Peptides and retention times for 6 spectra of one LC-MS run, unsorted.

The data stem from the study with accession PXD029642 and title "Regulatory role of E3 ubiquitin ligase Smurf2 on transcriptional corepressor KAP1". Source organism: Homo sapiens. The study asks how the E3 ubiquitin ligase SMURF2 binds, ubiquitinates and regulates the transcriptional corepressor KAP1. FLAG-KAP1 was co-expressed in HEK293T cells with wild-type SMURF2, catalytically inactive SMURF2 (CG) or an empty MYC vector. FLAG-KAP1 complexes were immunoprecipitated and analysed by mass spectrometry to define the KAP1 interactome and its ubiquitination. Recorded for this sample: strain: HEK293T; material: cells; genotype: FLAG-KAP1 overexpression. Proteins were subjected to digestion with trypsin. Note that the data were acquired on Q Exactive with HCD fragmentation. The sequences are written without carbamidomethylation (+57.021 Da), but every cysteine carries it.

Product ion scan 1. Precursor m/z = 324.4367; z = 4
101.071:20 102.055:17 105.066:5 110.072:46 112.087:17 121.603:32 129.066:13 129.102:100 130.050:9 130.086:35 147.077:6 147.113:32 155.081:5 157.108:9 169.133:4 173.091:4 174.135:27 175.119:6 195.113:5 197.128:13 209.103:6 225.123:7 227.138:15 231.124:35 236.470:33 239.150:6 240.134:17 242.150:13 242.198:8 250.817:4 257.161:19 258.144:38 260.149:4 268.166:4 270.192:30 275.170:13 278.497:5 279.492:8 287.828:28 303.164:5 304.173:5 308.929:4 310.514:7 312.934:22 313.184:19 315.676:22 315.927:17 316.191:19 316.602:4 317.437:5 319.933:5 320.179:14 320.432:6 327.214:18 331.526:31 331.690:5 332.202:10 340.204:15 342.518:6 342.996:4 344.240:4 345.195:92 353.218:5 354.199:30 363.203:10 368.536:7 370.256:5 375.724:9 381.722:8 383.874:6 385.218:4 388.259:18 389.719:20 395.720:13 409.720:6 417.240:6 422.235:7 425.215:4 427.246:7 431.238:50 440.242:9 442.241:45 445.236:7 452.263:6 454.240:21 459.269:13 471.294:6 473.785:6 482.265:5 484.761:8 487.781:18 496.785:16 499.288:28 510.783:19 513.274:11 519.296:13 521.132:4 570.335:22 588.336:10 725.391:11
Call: RLGDKHAT(fo)LQK [0.90]
Peak annotations: y1 +K at 147.113, y2 +Q at 275.170, y3 +L at 388.259, y5 +AT(fo) at 588.336, y6 +H at 725.391, y6^2 at 363.203, y7^2 +K at 427.246, y8^2 +D at 484.761, y9^2 +G at 513.274, y9^3 at 342.518, b2 +RL at 270.192, b3 +G at 327.214, b4 +D at 442.241, b5 +K at 570.335, b6^2 +H at 354.199, b6^3 at 236.470, b7^2 +A at 389.719, b7^3 at 260.149, b8^2 +T(fo) at 454.240, b8^3 at 303.164, b9^2 +L at 510.783, y1-H2O at 129.102, y1-NH3 at 130.086, y2-H2O at 257.161, y2-NH3 at 258.144, y4-H2O at 499.288, b4-NH3 at 425.215, b6-H2O^2 at 345.195, b8-H2O^2 at 445.236, a2 at 242.198, precursor-H2O^4 at 319.933, precursor-NH3^4 at 320.179, int(HA) at 209.103, int(LQ) at 242.150, Q immonium at 101.071, H immonium at 110.072, R-NH3 immonium at 112.087, precursor-NH3^4 M+1 at 320.432
Recorded at 16.9 min

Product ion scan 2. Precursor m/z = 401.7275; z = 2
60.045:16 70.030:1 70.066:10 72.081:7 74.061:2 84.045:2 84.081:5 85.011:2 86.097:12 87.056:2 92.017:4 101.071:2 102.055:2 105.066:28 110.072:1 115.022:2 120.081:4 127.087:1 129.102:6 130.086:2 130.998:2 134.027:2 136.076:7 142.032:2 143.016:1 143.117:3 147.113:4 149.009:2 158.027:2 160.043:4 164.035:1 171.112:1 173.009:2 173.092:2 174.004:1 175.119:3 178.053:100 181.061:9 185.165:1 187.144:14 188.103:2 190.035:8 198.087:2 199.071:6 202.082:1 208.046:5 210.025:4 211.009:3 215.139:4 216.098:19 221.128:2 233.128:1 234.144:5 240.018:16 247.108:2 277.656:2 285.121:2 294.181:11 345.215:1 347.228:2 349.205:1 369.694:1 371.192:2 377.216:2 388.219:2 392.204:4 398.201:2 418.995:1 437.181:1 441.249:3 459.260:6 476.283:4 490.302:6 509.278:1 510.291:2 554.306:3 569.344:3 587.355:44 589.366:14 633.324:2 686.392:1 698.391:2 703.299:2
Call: SQPPVFK [0.90]
Peak annotations: y1 +K at 147.113, y2 +F at 294.181, y4 +PV at 490.302, y5 +P at 587.355, b2 +SQ at 216.098, y1-H2O at 129.102, y1-NH3 at 130.086, y6-NH3 at 698.391, b2-H2O at 198.087, b2-NH3 at 199.071, a1 at 60.045, a2 at 188.103, int(PPVF) at 441.249, P immonium at 70.066, V immonium at 72.081, Q-NH3 immonium at 84.045, K-NH3 immonium at 84.081, Q immonium at 101.071, F immonium at 120.081
Recorded at 30.5 min

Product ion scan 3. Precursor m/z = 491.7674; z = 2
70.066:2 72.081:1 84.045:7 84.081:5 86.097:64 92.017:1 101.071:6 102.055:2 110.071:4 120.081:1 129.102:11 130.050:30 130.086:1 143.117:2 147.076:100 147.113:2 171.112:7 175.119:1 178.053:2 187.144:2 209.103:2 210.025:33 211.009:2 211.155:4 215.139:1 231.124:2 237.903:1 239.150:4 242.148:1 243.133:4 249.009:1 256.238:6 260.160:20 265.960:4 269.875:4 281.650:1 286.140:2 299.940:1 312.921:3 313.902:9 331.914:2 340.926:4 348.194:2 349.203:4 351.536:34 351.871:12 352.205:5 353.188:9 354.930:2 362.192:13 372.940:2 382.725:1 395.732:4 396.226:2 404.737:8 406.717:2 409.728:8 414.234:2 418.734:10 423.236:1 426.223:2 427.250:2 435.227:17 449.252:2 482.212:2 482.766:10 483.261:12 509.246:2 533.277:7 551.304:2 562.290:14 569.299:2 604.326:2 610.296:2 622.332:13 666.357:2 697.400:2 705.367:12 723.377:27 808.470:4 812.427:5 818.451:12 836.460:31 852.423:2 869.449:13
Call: LGDKHATLQ [0.99]
Peak annotations: y1 +Q at 147.076, y2 +L at 260.160, y5 +HAT at 569.299, y6 +K at 697.400, y6^2 at 349.203, y7 +D at 812.427, y7^2 at 406.717, y8 +G at 869.449, y8^2 at 435.227, b2 +LG at 171.112, b3 +D at 286.140, b4 +K at 414.234, b6 +HA at 622.332, b7 +T at 723.377, b7^2 at 362.192, b8 +L at 836.460, b8^2 at 418.734, y1-NH3 at 130.050, y2-H2O at 242.148, y2-NH3 at 243.133, y8-NH3 at 852.423, y8-H2O^2 at 426.223, b4-H2O at 396.226, b5-H2O at 533.277, b7-H2O at 705.367, b7-H2O^2 at 353.188, b8-H2O at 818.451, b8-H2O^2 at 409.728, a2 at 143.117, a8 at 808.470, precursor-H2O^2 at 482.766, int(TL-CO) at 187.144, int(HA) at 209.103, int(TL) at 215.139, int(HATL) at 423.236, Q-NH3 immonium at 84.045, K-NH3 immonium at 84.081, L/I immonium at 86.097, Q immonium at 101.071, H immonium at 110.071
Recorded at 19.5 min

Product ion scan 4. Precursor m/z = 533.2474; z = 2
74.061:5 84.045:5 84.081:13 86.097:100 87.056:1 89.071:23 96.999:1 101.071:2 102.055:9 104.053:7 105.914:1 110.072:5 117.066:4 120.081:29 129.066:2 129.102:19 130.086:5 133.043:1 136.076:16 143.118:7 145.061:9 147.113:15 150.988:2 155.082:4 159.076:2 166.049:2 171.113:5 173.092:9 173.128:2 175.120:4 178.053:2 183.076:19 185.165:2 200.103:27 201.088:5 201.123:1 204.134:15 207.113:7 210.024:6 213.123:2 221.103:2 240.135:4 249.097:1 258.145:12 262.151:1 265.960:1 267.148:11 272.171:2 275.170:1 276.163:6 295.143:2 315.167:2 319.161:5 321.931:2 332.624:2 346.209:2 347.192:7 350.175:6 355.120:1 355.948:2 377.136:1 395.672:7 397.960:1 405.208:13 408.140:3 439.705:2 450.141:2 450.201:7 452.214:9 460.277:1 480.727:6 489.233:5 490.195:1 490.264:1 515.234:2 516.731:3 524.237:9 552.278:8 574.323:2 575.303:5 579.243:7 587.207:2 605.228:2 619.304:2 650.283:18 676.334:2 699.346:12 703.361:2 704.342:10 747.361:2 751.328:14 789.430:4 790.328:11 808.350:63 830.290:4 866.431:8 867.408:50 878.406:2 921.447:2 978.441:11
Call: SGLGTAEMN(deam)GK [0.99]
Peak annotations: y1 +K at 147.113, y2 +G at 204.134, y3 +N(deam) at 319.161, y4 +M at 450.201, y5 +E at 579.243, y6 +A at 650.283, y7 +T at 751.328, y8 +G at 808.350, b2 +SG at 145.061, b3 +L at 258.145, b4 +G at 315.167, y1-H2O at 129.102, y1-NH3 at 130.086, y8-H2O^2 at 395.672, y9-H2O^2 at 452.214, y10-H2O^2 at 480.727, b3-H2O at 240.135, a2 at 117.066, precursor-H2O^2 at 524.237, int(GL-CO) at 143.118, int(TA-H2O) at 155.082, int(GT) at 159.076, int(GL) at 171.113, int(TA) at 173.092, int(AE-H2O) at 183.076, int(AE) at 201.088, T immonium at 74.061, E-H2O immonium at 84.045, K-NH3 immonium at 84.081, L/I immonium at 86.097, E immonium at 102.055, M immonium at 104.053
Recorded at 30.2 min

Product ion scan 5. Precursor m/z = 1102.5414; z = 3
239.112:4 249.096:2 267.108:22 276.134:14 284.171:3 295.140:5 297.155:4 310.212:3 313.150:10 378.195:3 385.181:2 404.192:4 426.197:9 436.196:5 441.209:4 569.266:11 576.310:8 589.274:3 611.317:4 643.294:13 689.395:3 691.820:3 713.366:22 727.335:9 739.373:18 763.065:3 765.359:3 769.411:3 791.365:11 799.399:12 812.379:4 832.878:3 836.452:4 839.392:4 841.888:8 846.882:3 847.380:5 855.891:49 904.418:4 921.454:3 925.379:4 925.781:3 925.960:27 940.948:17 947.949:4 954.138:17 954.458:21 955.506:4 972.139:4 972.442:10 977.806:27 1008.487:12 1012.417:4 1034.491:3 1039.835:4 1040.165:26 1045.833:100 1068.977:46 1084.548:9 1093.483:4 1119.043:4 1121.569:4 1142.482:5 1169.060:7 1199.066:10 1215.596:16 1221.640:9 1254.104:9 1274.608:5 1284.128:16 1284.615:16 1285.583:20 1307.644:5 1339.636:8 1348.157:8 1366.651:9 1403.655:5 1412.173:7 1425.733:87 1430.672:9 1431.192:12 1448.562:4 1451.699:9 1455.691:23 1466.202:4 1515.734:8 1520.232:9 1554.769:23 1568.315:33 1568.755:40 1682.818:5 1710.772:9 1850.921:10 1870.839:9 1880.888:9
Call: AVPSQQQGICKEEPAQEPIMERPLGGAQAW [0.99]
Peak annotations: y2 +AW at 276.134, y3 +Q at 404.192, y6 +GGA at 589.274, y8 +PL at 799.399, y9 +R at 955.506, y10 +E at 1084.548, y11 +M at 1215.596, y13 +PI at 1425.733, y13^2 at 713.366, y14 +E at 1554.769, y15 +Q at 1682.818, y17 +PA at 1850.921, y17^2 at 925.960, y20^2 +KEE at 1119.043, y21^2 +C at 1199.066, y23^2 +GI at 1284.128, y24^2 +Q at 1348.157, y25^2 +Q at 1412.173, y28^3 +PSQ at 1045.833, b6 at 611.317, b7 +Q at 739.373, b13 at 1455.691, b15^2 +PA at 812.379, b17 +QE at 1880.888, b17^2 at 940.948, b22^2 at 1254.104, b27^2 at 1451.699, b28^2 +Q at 1515.734, y24-NH3^2 at 1339.636, y25-NH3^2 at 1403.655, int(PSQ-H2O) at 295.140, int(PAQ) at 297.155, int(PSQ) at 313.150, int(QQQ) at 385.181, int(EPAQ) at 426.197, int(PSQQ) at 441.209, int(PSQQQ) at 569.266
Recorded at 56.6 min

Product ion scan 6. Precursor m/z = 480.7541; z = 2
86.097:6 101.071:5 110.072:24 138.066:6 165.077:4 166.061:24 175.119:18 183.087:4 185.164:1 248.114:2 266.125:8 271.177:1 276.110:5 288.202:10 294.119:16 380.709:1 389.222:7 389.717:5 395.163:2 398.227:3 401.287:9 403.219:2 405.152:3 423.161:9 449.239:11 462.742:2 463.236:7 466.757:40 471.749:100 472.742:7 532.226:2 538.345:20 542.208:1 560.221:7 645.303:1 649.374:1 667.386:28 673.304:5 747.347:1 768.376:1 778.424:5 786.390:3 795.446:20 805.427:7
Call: (fo)-HQEHILR [0.85]
Peak annotations: y1 +R at 175.119, y2 +L at 288.202, y3 +I at 401.287, y4 +H at 538.345, y5 +E at 667.386, y6 +Q at 795.446, y6^2 at 398.227, b1 +(fo)-H at 166.061, b2 +Q at 294.119, b3 +E at 423.161, b4 +H at 560.221, b5 +I at 673.304, b6 +L at 786.390, y2-NH3 at 271.177, y5-H2O at 649.374, y6-NH3 at 778.424, y6-H2O^2 at 389.222, y6-NH3^2 at 389.717, b2-H2O at 276.110, b3-H2O at 405.152, b4-H2O at 542.208, b6-H2O at 768.376, a1 at 138.066, a2 at 266.125, a3 at 395.163, a4 at 532.226, precursor-H2O^2 at 471.749, L/I immonium at 86.097, Q immonium at 101.071, H immonium at 110.072
Recorded at 22.5 min